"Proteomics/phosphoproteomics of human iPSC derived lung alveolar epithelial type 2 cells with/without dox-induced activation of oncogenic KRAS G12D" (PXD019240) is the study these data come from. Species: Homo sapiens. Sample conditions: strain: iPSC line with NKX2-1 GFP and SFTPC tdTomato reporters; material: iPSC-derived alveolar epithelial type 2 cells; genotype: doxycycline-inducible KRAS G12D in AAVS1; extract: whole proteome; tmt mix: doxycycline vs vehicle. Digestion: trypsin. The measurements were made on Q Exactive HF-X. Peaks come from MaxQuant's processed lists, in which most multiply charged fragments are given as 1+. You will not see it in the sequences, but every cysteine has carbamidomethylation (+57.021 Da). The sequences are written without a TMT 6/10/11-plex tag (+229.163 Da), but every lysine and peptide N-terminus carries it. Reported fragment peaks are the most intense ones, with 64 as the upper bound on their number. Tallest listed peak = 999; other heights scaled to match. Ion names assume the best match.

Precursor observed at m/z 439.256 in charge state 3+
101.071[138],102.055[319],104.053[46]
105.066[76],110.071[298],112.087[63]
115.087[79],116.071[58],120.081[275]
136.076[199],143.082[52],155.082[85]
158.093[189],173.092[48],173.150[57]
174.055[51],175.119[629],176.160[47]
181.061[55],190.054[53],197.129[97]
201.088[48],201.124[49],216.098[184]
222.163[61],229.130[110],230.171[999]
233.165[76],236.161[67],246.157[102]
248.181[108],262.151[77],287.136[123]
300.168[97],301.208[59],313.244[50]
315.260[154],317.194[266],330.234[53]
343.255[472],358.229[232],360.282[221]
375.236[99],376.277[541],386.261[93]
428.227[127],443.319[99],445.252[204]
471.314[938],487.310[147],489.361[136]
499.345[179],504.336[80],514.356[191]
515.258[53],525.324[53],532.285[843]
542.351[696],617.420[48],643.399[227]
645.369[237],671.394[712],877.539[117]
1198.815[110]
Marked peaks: 175.119 y(1), 246.157 y(2), 317.194 y(3), 445.252 y(4), 532.285 y(5), 645.369 y(6), 343.255 b(1), 471.314 b(2), 542.351 b(3), 671.394 b(4), 158.093 y(1)-NH3, 229.130 y(2)-NH3, 300.168 y(3)-NH3, 428.227 y(4)-NH3, 515.258 y(5)-NH3, 525.324 b(3)-NH3, 315.260 a(1), 443.319 a(2), 514.356 a(3), 643.399 a(4), 115.087 AA-CO internal, 143.082 AA internal, 173.092 AE-CO internal, 201.088 AE internal, 201.124 IS internal, 216.098 SQ internal, 287.136 SQA internal, 101.071 immonium Q, 102.055 immonium E, 112.087 immonium R-NH3, 230.171 whole tag
Likeliest peptide: LQAEISQAAR, 0.99
Modified residues: only the fixed ones
Theoretical neutral mass: 1314.7459 Da
Share of listed intensity explained: 68%
Bond coverage: 9 of 9
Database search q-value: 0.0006
Protein match: U4/U6 small nuclear ribonucleoprotein Prp3 (PRPF3, O43395)
Protein positions: 351-360
Taxon: Homo sapiens
Neutral mass: 1314.746 Da